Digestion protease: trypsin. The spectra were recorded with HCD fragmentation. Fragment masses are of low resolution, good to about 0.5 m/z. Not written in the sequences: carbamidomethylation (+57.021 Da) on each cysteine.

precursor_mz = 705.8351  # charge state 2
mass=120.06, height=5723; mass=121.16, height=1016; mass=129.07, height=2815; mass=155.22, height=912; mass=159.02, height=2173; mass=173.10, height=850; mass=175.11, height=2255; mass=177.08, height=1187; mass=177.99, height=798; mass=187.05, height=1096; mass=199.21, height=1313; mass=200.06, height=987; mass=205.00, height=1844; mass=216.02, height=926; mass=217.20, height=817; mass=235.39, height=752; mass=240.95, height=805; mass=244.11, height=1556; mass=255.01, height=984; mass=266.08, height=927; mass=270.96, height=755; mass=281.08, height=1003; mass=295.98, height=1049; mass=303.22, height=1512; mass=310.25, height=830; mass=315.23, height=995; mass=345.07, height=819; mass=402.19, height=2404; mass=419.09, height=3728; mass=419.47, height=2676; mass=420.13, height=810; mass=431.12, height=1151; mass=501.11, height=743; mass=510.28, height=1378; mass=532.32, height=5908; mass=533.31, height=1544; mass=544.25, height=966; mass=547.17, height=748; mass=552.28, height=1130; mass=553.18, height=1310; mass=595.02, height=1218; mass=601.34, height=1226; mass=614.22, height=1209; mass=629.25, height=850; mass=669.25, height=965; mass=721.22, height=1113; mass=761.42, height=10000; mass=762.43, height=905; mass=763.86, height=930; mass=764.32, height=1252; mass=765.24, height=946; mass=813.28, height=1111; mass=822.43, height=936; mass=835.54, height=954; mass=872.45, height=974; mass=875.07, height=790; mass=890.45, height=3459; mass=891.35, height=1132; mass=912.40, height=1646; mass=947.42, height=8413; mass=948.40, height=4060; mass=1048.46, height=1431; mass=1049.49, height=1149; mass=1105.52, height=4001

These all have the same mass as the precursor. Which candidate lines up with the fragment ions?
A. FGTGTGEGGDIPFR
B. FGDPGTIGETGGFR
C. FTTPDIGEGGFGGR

FGTGTGEGGDIPFR, choice A. Matched b and y ions per candidate: 11 for A, 3 for B and 1 for C.

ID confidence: 99%
Annotation: 761.42 [y7], 947.42 [y9], 532.32 [y4], 948.40 [y9 13C], 1105.52 [y11], 419.09 [y3], 890.45 [y8], 402.19 [y3-NH3], 175.11 [y1], 205.00 [b2], 533.31 [y4 13C], 1048.46 [y10], 764.32 [b9], 177.08 [a2], 1049.49 [y10 13C], 891.35 [y8 13C], 187.05 [b2-H2O], 872.45 [y8-H2O], 762.43 [y7 13C], 345.07 [b4-H2O]